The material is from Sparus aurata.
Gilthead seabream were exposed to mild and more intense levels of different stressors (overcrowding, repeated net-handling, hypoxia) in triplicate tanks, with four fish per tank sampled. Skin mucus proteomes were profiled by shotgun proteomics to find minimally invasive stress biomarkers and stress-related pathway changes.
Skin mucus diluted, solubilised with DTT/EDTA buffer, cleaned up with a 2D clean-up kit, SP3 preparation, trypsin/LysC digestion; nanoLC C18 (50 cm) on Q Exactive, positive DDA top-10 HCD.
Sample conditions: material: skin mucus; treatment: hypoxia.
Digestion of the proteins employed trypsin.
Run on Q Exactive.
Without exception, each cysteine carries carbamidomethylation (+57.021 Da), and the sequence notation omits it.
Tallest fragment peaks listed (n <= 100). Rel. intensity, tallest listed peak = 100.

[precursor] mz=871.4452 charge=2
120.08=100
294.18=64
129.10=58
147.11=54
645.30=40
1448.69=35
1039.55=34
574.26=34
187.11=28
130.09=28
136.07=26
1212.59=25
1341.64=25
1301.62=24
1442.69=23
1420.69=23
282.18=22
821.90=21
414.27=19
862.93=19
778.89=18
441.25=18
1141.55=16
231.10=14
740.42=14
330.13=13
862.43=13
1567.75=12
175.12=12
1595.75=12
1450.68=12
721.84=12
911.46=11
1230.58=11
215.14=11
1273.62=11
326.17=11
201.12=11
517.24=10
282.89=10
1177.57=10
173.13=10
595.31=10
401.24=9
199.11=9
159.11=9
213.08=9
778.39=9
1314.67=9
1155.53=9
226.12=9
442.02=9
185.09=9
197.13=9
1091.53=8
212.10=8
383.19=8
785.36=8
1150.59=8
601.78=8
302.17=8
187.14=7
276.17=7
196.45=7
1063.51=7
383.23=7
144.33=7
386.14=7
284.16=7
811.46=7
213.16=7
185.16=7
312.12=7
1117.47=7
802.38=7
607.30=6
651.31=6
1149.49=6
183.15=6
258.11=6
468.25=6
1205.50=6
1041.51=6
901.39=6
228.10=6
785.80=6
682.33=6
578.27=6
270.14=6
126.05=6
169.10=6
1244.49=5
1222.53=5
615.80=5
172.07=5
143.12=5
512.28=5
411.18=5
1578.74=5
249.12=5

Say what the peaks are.
147.11 y1 +K; 294.18 y2 +F; 441.25 y3 +F; 512.28 y4 +A; 911.46 y7 +REN; 1141.55 y9 +TE; 1212.59 y10 +A; 1341.64 y11 +E; 1442.69 y12 +T; 721.84 y12^2; 778.39 y13^2 +L; 821.90 y14^2 +S; 187.11 b2 +VS; 401.24 b4 +LT; 1230.58 b11; 615.80 b11^2; 1301.62 b12 +A; 651.31 b12^2; 1448.69 b13 +F; 1595.75 b14 +F; 129.10 y1-H2O; 130.09 y1-NH3; 276.17 y2-H2O; 169.10 b2-H2O; 282.18 b3-H2O; 383.23 b4-H2O; 1578.74 b14-NH3; 159.11 a2; 1273.62 a12; 1420.69 a13; 1567.75 a14; 862.43 prec-H2O^2; 862.93 prec-NH3^2; 173.13 internal SL-CO; 187.14 internal LT-CO; 197.13 internal LT-H2O; 201.12 internal SL; 213.08 internal TE-H2O; 215.14 internal LT; 231.10 internal TE; 284.16 internal SLT-H2O; 302.17 internal SLT; 120.08 F immonium

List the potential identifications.
  VSLTEATERENAFFK (99%)

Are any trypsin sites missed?
Missed sites: 1, after R9.

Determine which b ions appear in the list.
b2, b4, b11, b12, b13 and b14.

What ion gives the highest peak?
m/z 120.08 represents F immonium, namely the immonium ion of phenylalanine.